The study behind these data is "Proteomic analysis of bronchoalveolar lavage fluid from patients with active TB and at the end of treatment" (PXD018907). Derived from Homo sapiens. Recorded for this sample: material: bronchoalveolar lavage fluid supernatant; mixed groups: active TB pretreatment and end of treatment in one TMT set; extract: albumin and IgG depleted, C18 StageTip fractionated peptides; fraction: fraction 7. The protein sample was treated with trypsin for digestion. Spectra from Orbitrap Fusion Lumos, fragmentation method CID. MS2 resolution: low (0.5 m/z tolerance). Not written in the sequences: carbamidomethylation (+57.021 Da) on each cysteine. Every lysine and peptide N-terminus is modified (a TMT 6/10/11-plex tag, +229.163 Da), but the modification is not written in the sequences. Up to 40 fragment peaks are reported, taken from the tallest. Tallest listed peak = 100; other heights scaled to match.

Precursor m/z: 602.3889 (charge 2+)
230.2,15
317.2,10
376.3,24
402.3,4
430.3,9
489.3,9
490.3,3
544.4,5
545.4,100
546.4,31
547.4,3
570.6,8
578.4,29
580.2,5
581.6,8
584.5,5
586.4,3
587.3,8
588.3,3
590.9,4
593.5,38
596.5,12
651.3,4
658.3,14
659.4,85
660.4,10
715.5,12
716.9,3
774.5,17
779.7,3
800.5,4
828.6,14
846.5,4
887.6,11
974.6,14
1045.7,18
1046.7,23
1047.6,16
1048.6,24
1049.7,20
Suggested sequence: SLDLGLK
Confidence: 99%
Molecular formula: C49[13C]8H100N10[15N]2O15 | Calculated monoisotopic mass: 1202.7640 Da | Error: -0.6 ppm | Intensity explained: 63% | Backbone bonds with an ion: 6 of 6 | Source protein: Sex hormone-binding globulin (SHBG, P04278) | Precursor neutral mass: 1202.763 Da | Peptide ends: one end was not made by the enzyme | Stretches of unproven order: none
Ions assigned:
230.2,15 [?]
317.2,10 [b(1)]
376.3,24 [y(1)]
402.3,4 [a(2)]
430.3,9 [b(2)]
489.3,9 [y(2)]
490.3,3 [y(2) iso1]
544.4,5 [?]
545.4,100 [b(3)]
546.4,31 [y(3)]
547.4,3 [y(3) iso1]
570.6,8 [?]
578.4,29 [?]
580.2,5 [?]
581.6,8 [?]
584.5,5 [?]
586.4,3 [?]
587.3,8 [?]
588.3,3 [?]
590.9,4 [?]
593.5,38 [precursor-18(2+)]
596.5,12 [?]
651.3,4 [?]
658.3,14 [b(4)]
659.4,85 [y(4)]
660.4,10 [y(4) iso1]
715.5,12 [b(5)]
716.9,3 [?]
774.5,17 [y(5)]
779.7,3 [?]
800.5,4 [a(6)]
828.6,14 [b(6)]
846.5,4 [?]
887.6,11 [y(6)]
974.6,14 [?]
1045.7,18 [?]
1046.7,23 [?]
1047.6,16 [?]
1048.6,24 [?]
1049.7,20 [?]